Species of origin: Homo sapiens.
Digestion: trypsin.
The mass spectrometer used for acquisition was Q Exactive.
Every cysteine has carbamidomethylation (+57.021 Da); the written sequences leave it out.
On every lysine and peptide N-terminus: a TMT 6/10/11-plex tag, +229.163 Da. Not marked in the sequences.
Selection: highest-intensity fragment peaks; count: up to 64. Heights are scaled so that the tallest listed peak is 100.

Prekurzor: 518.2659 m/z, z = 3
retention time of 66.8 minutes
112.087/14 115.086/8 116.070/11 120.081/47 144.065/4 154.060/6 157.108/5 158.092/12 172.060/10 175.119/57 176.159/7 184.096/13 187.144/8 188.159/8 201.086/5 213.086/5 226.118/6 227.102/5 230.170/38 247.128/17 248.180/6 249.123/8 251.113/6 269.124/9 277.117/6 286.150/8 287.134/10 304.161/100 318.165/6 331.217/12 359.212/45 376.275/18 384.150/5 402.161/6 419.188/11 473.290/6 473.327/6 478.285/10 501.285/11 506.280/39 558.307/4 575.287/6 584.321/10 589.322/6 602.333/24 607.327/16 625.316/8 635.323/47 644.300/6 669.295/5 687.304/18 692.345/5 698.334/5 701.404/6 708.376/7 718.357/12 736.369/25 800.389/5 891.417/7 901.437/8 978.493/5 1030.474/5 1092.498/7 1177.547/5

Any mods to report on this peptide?
No.

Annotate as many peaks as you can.
y1 at 175.119, y2 at 304.161, y3 at 419.188, y4 at 575.287, b1 at 359.212, b2 at 506.280, b3 at 635.323, b4 at 736.369, b6 at 978.493, b8^2 at 625.316, y1-H2O at 157.108, y1-NH3 at 158.092, y2-H2O at 286.150, y2-NH3 at 287.134, y3-NH3 at 402.161, y5-NH3 at 687.304, y6-NH3 at 800.389, y7-NH3 at 901.437, y8-NH3 at 1030.474, y9-NH3 at 1177.547, b4-H2O at 718.357, a1 at 331.217, a2 at 478.285, a3 at 607.327, a4 at 708.376, int FE-CO at 249.123, int FE at 277.117, imm(R-NH3) at 112.087, imm(F) at 120.081, cleaved tag at 230.170

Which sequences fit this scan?
1. EFETIERDER, confident

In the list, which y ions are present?
y1, y2, y3 and y4.

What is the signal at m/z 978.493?
Assignment for m/z 978.493: b6, i.e. the first 6 residues (EFETIE), charge 1+.

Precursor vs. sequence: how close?
The calculated m/z is 518.2650, so the error is +1.7 ppm.